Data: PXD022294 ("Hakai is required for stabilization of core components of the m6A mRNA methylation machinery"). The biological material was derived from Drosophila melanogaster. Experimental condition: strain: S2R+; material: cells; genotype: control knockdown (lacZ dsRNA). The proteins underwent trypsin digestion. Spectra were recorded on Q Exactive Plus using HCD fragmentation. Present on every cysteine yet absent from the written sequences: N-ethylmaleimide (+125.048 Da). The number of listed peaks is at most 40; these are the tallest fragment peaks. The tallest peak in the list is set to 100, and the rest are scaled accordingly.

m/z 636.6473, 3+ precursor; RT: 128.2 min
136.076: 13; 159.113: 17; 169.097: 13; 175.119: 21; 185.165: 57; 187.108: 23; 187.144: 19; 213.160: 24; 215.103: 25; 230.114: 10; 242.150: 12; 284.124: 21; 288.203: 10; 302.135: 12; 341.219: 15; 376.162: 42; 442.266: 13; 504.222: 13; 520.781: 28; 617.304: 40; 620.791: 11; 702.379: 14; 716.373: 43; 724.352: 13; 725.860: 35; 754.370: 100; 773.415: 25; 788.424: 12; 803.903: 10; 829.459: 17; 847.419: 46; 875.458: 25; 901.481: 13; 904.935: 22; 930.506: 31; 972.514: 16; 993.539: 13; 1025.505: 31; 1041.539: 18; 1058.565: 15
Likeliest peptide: VDSVGPLCHSGGVSELAR
Match probability: 0.99
Close rivals: none in contention
Modifications: only the fixed ones; Formula: C80H130N24O28S; Error: -0.3 ppm; Intensity explained: 39%; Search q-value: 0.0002; Protein match: Uncharacterized protein DmX (Rbcn-3A, Q24593); Taxon: Drosophila melanogaster; Measured neutral mass: 1906.920 Da
Explained peaks: {"175.119": "y1", "187.108": "a2", "215.103": "b2", "284.124": "b3-18", "302.135": "b3", "620.791": "y11^2", "725.860": "y13^2", "754.370": "y14^2", "788.424": "y8", "803.903": "y15^2", "847.419": "y16^2", "875.458": "y9", "904.935": "y17^2"}